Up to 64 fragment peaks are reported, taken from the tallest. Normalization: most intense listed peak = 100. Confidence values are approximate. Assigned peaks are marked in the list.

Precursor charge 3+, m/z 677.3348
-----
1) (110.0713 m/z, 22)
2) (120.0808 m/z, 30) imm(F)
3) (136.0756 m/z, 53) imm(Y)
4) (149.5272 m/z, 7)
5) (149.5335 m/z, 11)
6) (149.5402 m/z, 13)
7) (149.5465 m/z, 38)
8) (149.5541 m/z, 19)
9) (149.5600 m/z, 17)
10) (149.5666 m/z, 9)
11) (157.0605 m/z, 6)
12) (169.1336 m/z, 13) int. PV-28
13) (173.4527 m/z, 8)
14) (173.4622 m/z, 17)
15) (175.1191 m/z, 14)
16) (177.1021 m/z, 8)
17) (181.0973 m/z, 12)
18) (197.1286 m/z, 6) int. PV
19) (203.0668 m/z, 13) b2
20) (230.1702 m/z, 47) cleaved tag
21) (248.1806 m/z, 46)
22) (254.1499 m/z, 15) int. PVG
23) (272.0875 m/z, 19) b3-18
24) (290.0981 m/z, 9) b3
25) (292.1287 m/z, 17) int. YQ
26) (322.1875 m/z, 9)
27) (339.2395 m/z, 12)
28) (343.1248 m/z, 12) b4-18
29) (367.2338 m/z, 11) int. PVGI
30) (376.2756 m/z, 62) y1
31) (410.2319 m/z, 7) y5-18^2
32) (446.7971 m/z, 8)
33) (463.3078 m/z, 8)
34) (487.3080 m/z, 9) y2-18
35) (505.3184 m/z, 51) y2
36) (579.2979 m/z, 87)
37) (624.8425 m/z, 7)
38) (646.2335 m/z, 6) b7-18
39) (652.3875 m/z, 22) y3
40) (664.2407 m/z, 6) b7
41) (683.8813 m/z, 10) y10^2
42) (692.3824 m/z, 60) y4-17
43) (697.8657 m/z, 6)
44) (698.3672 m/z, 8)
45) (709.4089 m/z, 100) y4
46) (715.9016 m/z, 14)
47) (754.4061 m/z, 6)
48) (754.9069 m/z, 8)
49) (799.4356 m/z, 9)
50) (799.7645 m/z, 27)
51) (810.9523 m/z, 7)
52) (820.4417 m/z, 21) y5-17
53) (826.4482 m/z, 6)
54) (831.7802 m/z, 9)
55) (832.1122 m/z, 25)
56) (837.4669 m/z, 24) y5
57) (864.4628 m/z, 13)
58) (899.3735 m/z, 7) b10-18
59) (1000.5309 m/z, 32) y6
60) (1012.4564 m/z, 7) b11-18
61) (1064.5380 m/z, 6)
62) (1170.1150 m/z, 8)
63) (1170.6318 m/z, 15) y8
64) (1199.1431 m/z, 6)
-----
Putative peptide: SDSASSEPVGIYQGFEK(+229.16) - 99%
Mods: a TMT 6/10/11-plex tag on K17
Elemental formula: C86[13C]4H137N20[15N]O32
Share of listed intensity explained: 56%
Bonds covered: 10 of 16
From protein: Protein kinase C delta type (PRKCD, Q05655)
Position in protein: 302-318

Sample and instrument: In terms of species, the sample is from Homo sapiens. Protease for the digest: trypsin. Instrument used: Orbitrap Fusion. Fragmentation used: HCD.